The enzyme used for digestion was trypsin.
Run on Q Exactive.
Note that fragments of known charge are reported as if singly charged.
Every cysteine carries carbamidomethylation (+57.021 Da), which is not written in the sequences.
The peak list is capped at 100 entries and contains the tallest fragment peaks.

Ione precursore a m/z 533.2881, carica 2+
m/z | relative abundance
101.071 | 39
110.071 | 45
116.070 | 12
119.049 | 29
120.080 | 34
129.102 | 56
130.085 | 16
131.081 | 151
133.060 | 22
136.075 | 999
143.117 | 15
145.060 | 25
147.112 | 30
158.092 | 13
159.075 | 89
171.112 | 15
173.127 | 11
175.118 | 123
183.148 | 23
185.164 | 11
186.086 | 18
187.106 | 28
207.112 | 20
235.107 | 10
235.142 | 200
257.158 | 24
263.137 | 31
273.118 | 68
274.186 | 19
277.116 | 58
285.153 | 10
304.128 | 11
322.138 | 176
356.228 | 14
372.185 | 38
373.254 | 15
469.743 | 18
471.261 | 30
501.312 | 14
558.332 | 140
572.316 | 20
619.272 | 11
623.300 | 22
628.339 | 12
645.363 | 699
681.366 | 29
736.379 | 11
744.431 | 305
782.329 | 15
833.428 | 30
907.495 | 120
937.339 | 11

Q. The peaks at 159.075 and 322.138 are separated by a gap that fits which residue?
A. Measured gap 163.063 versus residue mass 163.063: a match to tyrosine (Y).

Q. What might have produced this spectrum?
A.
- SAYVSGQVVR - very high

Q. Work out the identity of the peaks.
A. immonium Y at 136.075 | y6 at 645.363 | y7 at 744.431 | internal YV-CO at 235.142 | b3 at 322.138 | a2 at 131.081 | y5 at 558.332 | y1 at 175.118 | y8 at 907.495 | b2 at 159.075 | internal SGQ at 273.118 | immonium Q at 101.071 | internal VSGQ at 372.185 | internal YV at 263.137 | internal VS at 187.106 | internal SG at 145.060 | y2-NH3 at 257.158 | internal AY-CO at 207.112 | y2 at 274.186 | internal GQ at 186.086 | y3 at 373.254 | y3-NH3 at 356.228 | y4 at 501.312 | y1-NH3 at 158.092 | y6-NH3 at 628.339 | b3-H2O at 304.128 | internal AY at 235.107 | internal GQV at 285.153

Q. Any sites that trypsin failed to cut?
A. Missed sites: 0.

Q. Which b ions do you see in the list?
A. b2 and b3.